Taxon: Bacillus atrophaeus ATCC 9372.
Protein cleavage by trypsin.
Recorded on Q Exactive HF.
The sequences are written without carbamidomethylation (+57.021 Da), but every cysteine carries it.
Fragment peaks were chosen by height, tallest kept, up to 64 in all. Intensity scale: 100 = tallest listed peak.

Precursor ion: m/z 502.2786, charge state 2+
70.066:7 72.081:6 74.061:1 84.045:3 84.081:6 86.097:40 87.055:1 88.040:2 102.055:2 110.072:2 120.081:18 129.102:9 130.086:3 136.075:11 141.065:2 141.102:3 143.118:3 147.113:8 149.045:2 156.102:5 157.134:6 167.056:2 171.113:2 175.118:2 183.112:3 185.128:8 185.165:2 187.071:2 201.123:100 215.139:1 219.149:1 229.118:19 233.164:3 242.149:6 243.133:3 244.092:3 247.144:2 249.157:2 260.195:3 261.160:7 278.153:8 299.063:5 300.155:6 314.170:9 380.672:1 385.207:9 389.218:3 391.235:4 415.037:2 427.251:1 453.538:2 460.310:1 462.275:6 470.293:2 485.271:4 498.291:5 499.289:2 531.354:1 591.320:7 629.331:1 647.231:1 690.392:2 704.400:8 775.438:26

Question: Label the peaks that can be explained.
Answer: 147.113 -> y1, 278.153 -> y2, 391.235 -> y3, 462.275 -> y4, 591.320 -> y5, 704.400 -> y6, 775.438 -> y7, 229.118 -> b2, 300.155 -> b3, 129.102 -> y1-H2O, 130.086 -> y1-NH3, 88.040 -> a1, 201.123 -> a2, 157.134 -> internal IA-CO, 185.128 -> internal IA, 215.139 -> internal LE-CO, 243.133 -> internal LE, 314.170 -> internal ALE, 385.207 -> internal ALEA, 84.045 -> Imm-E-H2O, 84.081 -> Imm-K-NH3, 86.097 -> Imm-L/I, 102.055 -> Imm-E

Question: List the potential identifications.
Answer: {"DIALEALMK": "confident, 99%"}

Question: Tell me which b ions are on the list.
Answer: b2 and b3.

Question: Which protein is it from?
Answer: 16S rRNA (cytosine(967)-C(5))-methyltransferase (BATR1942_05665, A0ABM5LW38), residues 8 to 16.

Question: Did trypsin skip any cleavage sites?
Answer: No site was missed.